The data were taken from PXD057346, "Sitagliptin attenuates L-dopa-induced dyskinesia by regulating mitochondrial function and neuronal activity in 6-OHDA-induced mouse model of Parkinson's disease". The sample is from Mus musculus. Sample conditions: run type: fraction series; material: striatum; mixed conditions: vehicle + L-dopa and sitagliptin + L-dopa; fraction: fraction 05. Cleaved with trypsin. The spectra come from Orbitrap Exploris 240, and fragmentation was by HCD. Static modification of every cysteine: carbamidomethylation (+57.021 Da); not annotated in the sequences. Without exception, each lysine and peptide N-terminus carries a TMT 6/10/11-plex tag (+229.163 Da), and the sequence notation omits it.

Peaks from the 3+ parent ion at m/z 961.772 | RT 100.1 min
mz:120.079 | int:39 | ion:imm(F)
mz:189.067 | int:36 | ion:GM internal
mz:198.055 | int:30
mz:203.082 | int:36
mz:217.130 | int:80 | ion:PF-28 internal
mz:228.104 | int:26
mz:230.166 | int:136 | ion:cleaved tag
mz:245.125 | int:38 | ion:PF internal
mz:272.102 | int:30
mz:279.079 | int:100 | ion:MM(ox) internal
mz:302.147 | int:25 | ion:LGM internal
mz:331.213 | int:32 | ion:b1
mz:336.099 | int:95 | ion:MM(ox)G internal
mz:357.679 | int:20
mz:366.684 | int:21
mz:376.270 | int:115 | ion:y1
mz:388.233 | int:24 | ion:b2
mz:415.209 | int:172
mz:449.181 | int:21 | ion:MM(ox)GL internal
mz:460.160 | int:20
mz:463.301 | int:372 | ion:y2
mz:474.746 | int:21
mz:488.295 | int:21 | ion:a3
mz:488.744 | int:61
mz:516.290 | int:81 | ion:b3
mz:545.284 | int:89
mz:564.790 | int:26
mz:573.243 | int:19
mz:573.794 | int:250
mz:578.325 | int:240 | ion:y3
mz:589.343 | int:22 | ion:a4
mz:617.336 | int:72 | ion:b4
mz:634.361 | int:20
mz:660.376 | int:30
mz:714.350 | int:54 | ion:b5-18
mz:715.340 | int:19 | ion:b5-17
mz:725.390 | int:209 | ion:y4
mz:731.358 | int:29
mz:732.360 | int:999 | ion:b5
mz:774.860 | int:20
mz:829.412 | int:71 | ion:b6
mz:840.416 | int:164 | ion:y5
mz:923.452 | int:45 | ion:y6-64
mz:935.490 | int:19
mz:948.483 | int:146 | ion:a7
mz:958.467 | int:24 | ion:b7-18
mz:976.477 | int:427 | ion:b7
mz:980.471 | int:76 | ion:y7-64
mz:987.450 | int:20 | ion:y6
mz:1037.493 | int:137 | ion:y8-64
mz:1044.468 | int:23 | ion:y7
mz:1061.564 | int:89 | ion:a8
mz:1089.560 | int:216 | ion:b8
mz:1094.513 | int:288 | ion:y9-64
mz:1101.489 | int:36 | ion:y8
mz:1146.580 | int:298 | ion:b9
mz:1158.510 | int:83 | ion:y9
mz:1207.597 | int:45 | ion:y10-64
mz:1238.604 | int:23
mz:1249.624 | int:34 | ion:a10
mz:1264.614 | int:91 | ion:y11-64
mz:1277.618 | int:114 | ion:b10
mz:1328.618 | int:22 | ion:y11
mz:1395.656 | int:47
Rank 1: TGQTDPFLGMMM(ox)GLGGGM(ox)DFDSK
Estimated confidence: more likely than not, 65%
Close rivals: TGQTDPFLGMM(ox)MGLGGGM(ox)DFDSK (less likely, 35%)
Protein: NAD-dependent protein deacetylase sirtuin-2 (Sirt2, Q8VDQ8)
Taxon: Mus musculus
Precursor neutral mass: 2882.294 Da